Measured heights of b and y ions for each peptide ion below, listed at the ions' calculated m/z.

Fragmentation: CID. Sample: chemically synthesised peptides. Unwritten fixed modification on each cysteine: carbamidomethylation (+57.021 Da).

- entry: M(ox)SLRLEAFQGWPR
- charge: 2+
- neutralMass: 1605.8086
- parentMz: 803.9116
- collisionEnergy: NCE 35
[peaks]
Peak: 235.075 / 1 (b2)
Peak: 272.172 / 16 (y2)
Peak: 348.159 / 6 (b3)
Peak: 373.697 / 3 (b6²⁺)
Peak: 409.215 / 1 (b7²⁺)
Peak: 431.222 / 4 (y7²⁺)
Peak: 458.251 / 6 (y3)
Peak: 482.750 / 5 (b8²⁺)
Peak: 495.743 / 3 (y8²⁺)
Peak: 504.260 / 9 (b4)
Peak: 515.273 / 21 (y4)
Peak: 552.285 / 3 (y9²⁺)
Peak: 575.290 / 4 (b10²⁺)
Peak: 617.344 / 7 (b5)
Peak: 630.336 / 10 (y10²⁺)
Peak: 643.331 / 14 (y5)
Peak: 686.878 / 17 (y11²⁺)
Peak: 716.856 / 7 (b12²⁺)
Peak: 746.387 / 62 (b6)
Peak: 790.399 / 26 (y6)
Peak: 817.424 / 6 (b7)
Peak: 861.437 / 100 (y7)
Peak: 964.492 / 10 (b8)
Peak: 990.479 / 26 (y8)
Peak: 1092.551 / 11 (b9)
Peak: 1103.563 / 52 (y9)
Peak: 1149.572 / 13 (b10)
Peak: 1259.664 / 3 (y10)
Peak: 1335.651 / 31 (b11)
Peak: 1432.704 / 7 (b12)
Peak: 1459.781 / 3 (y12)
END

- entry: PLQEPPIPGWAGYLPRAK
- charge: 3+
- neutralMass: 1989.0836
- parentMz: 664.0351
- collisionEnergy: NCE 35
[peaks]
Peak: 211.144 / 6 (b2)
Peak: 218.150 / 1 (y2)
Peak: 292.698 / 1 (y5²⁺)
Peak: 339.203 / 24 (b3)
Peak: 374.229 / 2 (y6²⁺)
Peak: 374.251 / 2 (y3)
Peak: 402.740 / 6 (y7²⁺)
Peak: 438.259 / 6 (y8²⁺)
Peak: 468.245 / 55 (b4)
Peak: 471.304 / 21 (y4)
Peak: 531.298 / 6 (y9²⁺)
Peak: 559.809 / 1 (y10²⁺)
Peak: 565.298 / 9 (b5)
Peak: 584.388 / 10 (y5)
Peak: 608.335 / 92 (y11²⁺)
Peak: 713.404 / 15 (y13²⁺)
Peak: 747.451 / 12 (y6)
Peak: 775.435 / 69 (b7)
Peak: 804.473 / 35 (y7)
Peak: 826.451 / 80 (y15²⁺)
Peak: 872.488 / 4 (b8)
Peak: 875.510 / 20 (y8)
Peak: 886.978 / 1 (b16²⁺)
Peak: 890.481 / 100 (y16²⁺)
Peak: 922.496 / 3 (b17²⁺)
Peak: 929.509 / 8 (b9)
Peak: 947.023 / 13 (y17²⁺)
Peak: 1061.589 / 1 (y9)
Peak: 1115.588 / 4 (b10)
Peak: 1118.611 / 2 (y10)
Peak: 1186.625 / 2 (b11)
Peak: 1215.663 / 10 (y11)
Peak: 1243.647 / 2 (b12)
Peak: 1406.710 / 1 (b13)
Peak: 1425.800 / 1 (y13)
Peak: 1779.954 / 1 (y16)
END

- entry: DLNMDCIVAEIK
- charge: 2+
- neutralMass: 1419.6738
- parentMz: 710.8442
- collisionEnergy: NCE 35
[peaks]
Peak: 229.118 / 6 (b2)
Peak: 260.197 / 20 (y2)
Peak: 343.161 / 24 (b3)
Peak: 389.239 / 18 (y3)
Peak: 460.277 / 71 (y4)
Peak: 474.202 / 19 (b4)
Peak: 474.247 / 19 (y8²⁺)
Peak: 559.345 / 38 (y5)
Peak: 589.229 / 17 (b5)
Peak: 596.789 / 100 (y10²⁺)
Peak: 672.429 / 13 (y6)
Peak: 749.259 / 5 (b6)
Peak: 832.460 / 35 (y7)
Peak: 862.343 / 20 (b7)
Peak: 947.487 / 92 (y8)
Peak: 961.412 / 29 (b8)
Peak: 1032.449 / 21 (b9)
Peak: 1078.527 / 42 (y9)
Peak: 1161.491 / 43 (b10)
Peak: 1192.570 / 33 (y10)
Peak: 1274.576 / 44 (b11)
END

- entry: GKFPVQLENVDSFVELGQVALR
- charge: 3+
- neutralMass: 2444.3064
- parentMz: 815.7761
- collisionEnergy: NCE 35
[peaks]
Peak: 288.203 / 14 (y2)
Peak: 293.687 / 2 (y5²⁺)
Peak: 322.198 / 1 (y6²⁺)
Peak: 329.190 / 1 (b6²⁺)
Peak: 333.192 / 1 (b3)
Peak: 359.240 / 14 (y3)
Peak: 430.245 / 1 (b4)
Peak: 443.261 / 1 (y8²⁺)
Peak: 450.253 / 1 (b8²⁺)
Peak: 458.309 / 14 (y4)
Peak: 507.274 / 1 (b9²⁺)
Peak: 529.313 / 3 (b5)
Peak: 556.809 / 5 (b10²⁺)
Peak: 566.330 / 5 (y10²⁺)
Peak: 586.367 / 20 (y5)
Peak: 614.322 / 4 (b11²⁺)
Peak: 643.389 / 100 (y6)
Peak: 657.372 / 5 (b6)
Peak: 756.473 / 27 (y7)
Peak: 770.456 / 6 (b7)
Peak: 780.906 / 16 (b14²⁺)
Peak: 838.436 / 7 (y15²⁺)
Peak: 845.428 / 19 (b15²⁺)
Peak: 885.515 / 39 (y8)
Peak: 899.499 / 6 (b8)
Peak: 901.970 / 67 (b16²⁺)
Peak: 930.481 / 25 (b17²⁺)
Peak: 959.007 / 3 (y17²⁺)
Peak: 984.584 / 20 (y9)
Peak: 994.510 / 7 (b18²⁺)
Peak: 1008.542 / 1 (y18²⁺)
Peak: 1013.541 / 4 (b9)
Peak: 1044.044 / 8 (b19²⁺)
Peak: 1057.068 / 2 (y19²⁺)
Peak: 1079.563 / 51 (b20²⁺)
Peak: 1112.610 / 2 (b10)
Peak: 1130.602 / 2 (y20²⁺)
Peak: 1131.652 / 5 (y10)
Peak: 1136.105 / 19 (b21²⁺)
Peak: 1194.650 / 1 (y21²⁺)
Peak: 1218.684 / 3 (y11)
Peak: 1227.637 / 3 (b11)
Peak: 1314.669 / 2 (b12)
Peak: 1333.711 / 2 (y12)
Peak: 1432.779 / 2 (y13)
Peak: 1461.737 / 2 (b13)
Peak: 1675.865 / 1 (y15)
Peak: 1802.932 / 1 (b16)
END

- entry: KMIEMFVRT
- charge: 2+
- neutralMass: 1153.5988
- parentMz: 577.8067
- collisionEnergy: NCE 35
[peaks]
Peak: 260.143 / 7 (b2)
Peak: 276.167 / 7 (y2)
Peak: 317.159 / 1 (b5²⁺)
Peak: 327.176 / 1 (y5²⁺)
Peak: 373.227 / 9 (b3)
Peak: 375.235 / 19 (y3)
Peak: 440.227 / 2 (b7²⁺)
Peak: 448.239 / 3 (y7²⁺)
Peak: 502.269 / 9 (b4)
Peak: 513.759 / 8 (y8²⁺)
Peak: 518.278 / 39 (b8²⁺)
Peak: 522.303 / 28 (y4)
Peak: 633.310 / 12 (b5)
Peak: 653.344 / 51 (y5)
Peak: 780.378 / 13 (b6)
Peak: 782.387 / 67 (y6)
Peak: 879.447 / 8 (b7)
Peak: 895.471 / 100 (y7)
Peak: 1026.511 / 92 (y8)
Peak: 1035.548 / 4 (b8)
END

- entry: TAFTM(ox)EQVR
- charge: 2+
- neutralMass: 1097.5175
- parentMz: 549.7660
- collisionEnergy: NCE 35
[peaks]
Peak: 173.092 / 3 (b2)
Peak: 175.119 / 3 (y1)
Peak: 266.148 / 1 (y4²⁺)
Peak: 274.187 / 5 (y2)
Peak: 320.160 / 6 (b3)
Peak: 339.666 / 1 (y5²⁺)
Peak: 390.189 / 2 (y6²⁺)
Peak: 402.246 / 4 (y3)
Peak: 421.208 / 3 (b4)
Peak: 463.724 / 100 (y7²⁺)
Peak: 499.242 / 3 (y8²⁺)
Peak: 531.289 / 13 (y4)
Peak: 568.244 / 2 (b5)
Peak: 678.324 / 11 (y5)
Peak: 697.286 / 2 (b6)
Peak: 779.372 / 26 (y6)
Peak: 825.345 / 3 (b7)
Peak: 924.413 / 7 (b8)
Peak: 926.440 / 21 (y7)
Peak: 997.477 / 1 (y8)
END

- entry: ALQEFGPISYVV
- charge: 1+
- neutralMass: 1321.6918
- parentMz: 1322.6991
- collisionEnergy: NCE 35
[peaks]
Peak: 380.218 / 1 (y3)
Peak: 442.230 / 1 (b4)
Peak: 467.250 / 1 (y4)
Peak: 580.334 / 1 (y5)
Peak: 589.298 / 4 (b5)
Peak: 646.320 / 5 (b6)
Peak: 677.387 / 15 (y6)
Peak: 734.408 / 18 (y7)
Peak: 743.372 / 1 (b7)
Peak: 856.456 / 28 (b8)
Peak: 881.477 / 11 (y8)
Peak: 943.488 / 18 (b9)
Peak: 1010.519 / 5 (y9)
Peak: 1106.552 / 47 (b10)
Peak: 1138.578 / 7 (y10)
Peak: 1205.620 / 100 (b11)
Peak: 1251.662 / 1 (y11)
END

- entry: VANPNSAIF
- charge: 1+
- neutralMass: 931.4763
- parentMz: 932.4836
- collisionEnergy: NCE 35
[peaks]
Peak: 279.170 / 1 (y2)
Peak: 285.156 / 1 (b3)
Peak: 382.208 / 1 (b4)
Peak: 437.239 / 1 (y4)
Peak: 496.251 / 3 (b5)
Peak: 551.282 / 1 (y5)
Peak: 583.283 / 7 (b6)
Peak: 648.335 / 50 (y6)
Peak: 654.321 / 45 (b7)
Peak: 762.378 / 27 (y7)
Peak: 767.405 / 100 (b8)
Peak: 833.415 / 1 (y8)
END